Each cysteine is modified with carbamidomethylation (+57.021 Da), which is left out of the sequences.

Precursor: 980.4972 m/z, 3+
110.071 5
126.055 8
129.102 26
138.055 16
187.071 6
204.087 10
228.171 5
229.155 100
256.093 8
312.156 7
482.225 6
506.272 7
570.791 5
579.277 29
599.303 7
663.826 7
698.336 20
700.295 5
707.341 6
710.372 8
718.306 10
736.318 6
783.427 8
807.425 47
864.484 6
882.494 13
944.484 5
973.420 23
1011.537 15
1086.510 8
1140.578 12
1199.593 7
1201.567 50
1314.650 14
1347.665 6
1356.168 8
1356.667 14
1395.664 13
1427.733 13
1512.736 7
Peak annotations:
y2: 229.16
y7: 710.37
y8: 807.43
y9: 944.48
y11: 1201.57
y12: 1314.65
y13: 1427.73
b7: 783.43
b8: 882.49
b9: 1011.54
b9++: 506.27
b10: 1140.58
b10++: 570.79
b11++: 599.30
b12++: 663.83
b13++: 707.34
b14: 1512.74
b25++: 1356.17
y10-H2O: 1086.51
b3-H2O: 312.16
b8-H2O: 864.48
b13-H2O: 1395.66
b13-H2O++: 698.34
int EG: 187.07
int VK: 228.17
int PPSAE: 482.23
int PPPSAE: 579.28
H immonium: 110.07
b25++ M+1: 1356.67
Shortlist:
1) ETVKPVEVEEGESVILPCHPPPSAEPL | 99%
Mods: only the fixed ones | Theoretical neutral mass: 2938.4634 Da | Precursor error: +2.2 ppm | Source protein: Neural cell adhesion molecule L1 (L1CAM, A0A3Q1MLS9) | Location: 279-305 | Taxon: Bos taurus | Termini: one end was not made by the enzyme | Stretches of unproven order: E1-E7, P17-C18, P21-E25, P26-L27

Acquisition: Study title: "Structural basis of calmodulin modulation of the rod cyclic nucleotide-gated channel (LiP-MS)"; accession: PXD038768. The sample was sourced from Bos taurus. Recorded for this sample: material: rod outer segment membranes. The enzyme used for digestion was trypsin. Acquisition details: instrument Orbitrap Exploris 480, fragmentation HCD.